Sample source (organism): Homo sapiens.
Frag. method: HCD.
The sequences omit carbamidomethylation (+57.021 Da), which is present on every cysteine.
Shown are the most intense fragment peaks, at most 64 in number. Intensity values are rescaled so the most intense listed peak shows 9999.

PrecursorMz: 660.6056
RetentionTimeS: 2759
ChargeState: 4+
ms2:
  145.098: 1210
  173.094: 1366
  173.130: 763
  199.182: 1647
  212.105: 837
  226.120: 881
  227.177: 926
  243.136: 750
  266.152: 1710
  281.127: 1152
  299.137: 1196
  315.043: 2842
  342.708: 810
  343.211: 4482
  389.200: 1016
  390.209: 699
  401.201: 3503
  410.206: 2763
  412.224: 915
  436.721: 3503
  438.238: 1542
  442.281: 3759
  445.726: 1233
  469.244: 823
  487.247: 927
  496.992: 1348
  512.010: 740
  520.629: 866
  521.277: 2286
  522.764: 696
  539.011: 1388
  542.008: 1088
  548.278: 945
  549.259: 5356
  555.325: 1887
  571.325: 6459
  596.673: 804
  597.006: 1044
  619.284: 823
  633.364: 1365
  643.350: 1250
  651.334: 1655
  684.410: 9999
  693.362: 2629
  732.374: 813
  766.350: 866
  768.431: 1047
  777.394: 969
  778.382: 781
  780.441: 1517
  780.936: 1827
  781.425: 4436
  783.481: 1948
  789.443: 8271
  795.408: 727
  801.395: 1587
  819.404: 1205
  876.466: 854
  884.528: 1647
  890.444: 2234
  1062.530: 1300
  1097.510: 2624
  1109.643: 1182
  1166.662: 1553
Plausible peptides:
1) TAPPAPSAPNSAPSNLGPQTVLEVPAR [probable]
Mods: none
Chemical formula: C115H187N33O38
Backbone bonds with an ion: 12 of 26
From protein: Transmembrane protein C16orf54 (C16orf54, Q6UWD8)
Protein positions: 122-148
Organism: Homo sapiens
Observed mass: 2638.393 Da
Peak labels:
- y3, 343.211
- y4, 442.281
- y5, 571.325
- y6, 684.410
- y6^2, 342.708
- y7, 783.481
- y8, 884.528
- y10, 1109.643
- y10^2, 555.325
- y11, 1166.662
- y15^2, 789.443
- b2, 173.094
- b5, 438.238
- b8, 693.362
- b12, 1062.530
- y15-H2O^2, 780.441
- y15-NH3^2, 780.936
- a2, 145.098
- internal-PN, 212.105
- internal-PQ, 226.120
- internal-LE, 243.136
- internal-APP, 266.152
- internal-PNS-H2O, 281.127
- internal-PNS, 299.137
- internal-PSNL, 412.224
- internal-PSNLG, 469.244
- internal-PPAPSA, 521.277